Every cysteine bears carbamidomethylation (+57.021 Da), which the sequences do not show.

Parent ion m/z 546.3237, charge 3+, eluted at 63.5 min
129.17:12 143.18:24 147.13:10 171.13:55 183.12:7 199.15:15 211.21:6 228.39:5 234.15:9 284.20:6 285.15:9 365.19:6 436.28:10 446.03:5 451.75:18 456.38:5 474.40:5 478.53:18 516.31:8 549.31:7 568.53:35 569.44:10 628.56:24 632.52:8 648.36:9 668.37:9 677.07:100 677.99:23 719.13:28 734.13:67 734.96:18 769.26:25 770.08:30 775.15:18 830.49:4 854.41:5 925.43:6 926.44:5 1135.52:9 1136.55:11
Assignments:
- 677.07: y12(2+)
- 734.13: y13(2+)
- 171.13: b2
- 769.26: y14(2+)
- 143.18: a2 or b3(2+)
- 628.56: y11(2+)
- 451.75: y12(3+)
- 129.17: y1-18
- 147.13: y1
- 436.28: y4
- 285.15: b3
- 234.15: y2
- 668.37: y12-17(2+) or y12-18(2+)
- 648.36: y6
- 549.31: y5
- 183.12: y3(2+)
Proposed peptides:
1. VANPPRLLQVIAMSK	firm
Modified residues: none
Calculated mass: 1635.9494 Da
Precursor error: -0.1 ppm
Bond coverage: 10 of 14
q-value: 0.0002
Protein's organism: Mus musculus
Measured neutral mass: 1635.949 Da

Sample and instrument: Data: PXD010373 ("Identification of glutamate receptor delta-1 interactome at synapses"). Sample organism: Mus musculus. Recorded for this sample: strain: Swiss; material: brain synaptic membrane fraction; time: postnatal day 15; extract: immunoprecipitation, on-bead tryptic digest. Cleavage enzyme: trypsin. Instrument = Orbitrap Fusion Lumos; fragmentation = HCD. The fragment scans are low resolution (about ±0.5 m/z).